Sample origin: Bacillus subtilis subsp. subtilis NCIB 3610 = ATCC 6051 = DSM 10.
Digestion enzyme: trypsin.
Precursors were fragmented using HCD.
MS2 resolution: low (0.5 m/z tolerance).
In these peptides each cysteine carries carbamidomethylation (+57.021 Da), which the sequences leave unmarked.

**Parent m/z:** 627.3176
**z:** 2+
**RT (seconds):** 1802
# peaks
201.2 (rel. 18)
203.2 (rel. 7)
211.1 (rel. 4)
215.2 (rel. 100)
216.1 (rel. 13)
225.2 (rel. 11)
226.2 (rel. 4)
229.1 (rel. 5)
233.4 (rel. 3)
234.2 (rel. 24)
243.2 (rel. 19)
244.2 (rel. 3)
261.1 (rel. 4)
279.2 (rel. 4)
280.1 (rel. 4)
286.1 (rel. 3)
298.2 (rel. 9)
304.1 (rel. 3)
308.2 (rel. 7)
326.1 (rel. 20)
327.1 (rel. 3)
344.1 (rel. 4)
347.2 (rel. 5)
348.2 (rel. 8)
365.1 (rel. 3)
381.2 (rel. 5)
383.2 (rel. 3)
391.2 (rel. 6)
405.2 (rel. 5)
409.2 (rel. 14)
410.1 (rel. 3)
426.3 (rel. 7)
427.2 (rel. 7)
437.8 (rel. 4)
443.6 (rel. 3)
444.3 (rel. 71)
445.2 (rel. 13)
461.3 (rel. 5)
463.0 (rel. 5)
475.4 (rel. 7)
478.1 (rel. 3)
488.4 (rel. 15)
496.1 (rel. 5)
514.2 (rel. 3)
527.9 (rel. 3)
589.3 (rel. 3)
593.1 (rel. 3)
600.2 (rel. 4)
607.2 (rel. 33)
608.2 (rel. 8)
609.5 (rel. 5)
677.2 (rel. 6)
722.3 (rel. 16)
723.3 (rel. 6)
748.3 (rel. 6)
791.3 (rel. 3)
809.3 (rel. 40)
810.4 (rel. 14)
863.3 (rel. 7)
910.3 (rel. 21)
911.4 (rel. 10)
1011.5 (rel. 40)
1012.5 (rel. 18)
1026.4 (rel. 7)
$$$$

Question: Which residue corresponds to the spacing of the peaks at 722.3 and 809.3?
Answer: Difference 87.0, in line with serine (S) (residue mass 87.0).

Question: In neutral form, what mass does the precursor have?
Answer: 1252.621 Da = 2 × (m/z − 1.00728).

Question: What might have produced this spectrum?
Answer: EITTSDYPLSK, probability 0.99

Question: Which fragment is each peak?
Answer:
215.2 a2
225.2 b2-18
234.2 y2
243.2 b2
326.1 b3-18
344.1 b3
347.2 y3
426.3 y4-18
444.3 y4
514.2 b5-18
589.3 y5-18
607.2 y5
608.2 y5 13C
722.3 y6
723.3 y6 13C
791.3 y7-18
809.3 y7
910.3 y8
911.4 y8 13C
1011.5 y9
1012.5 y9 13C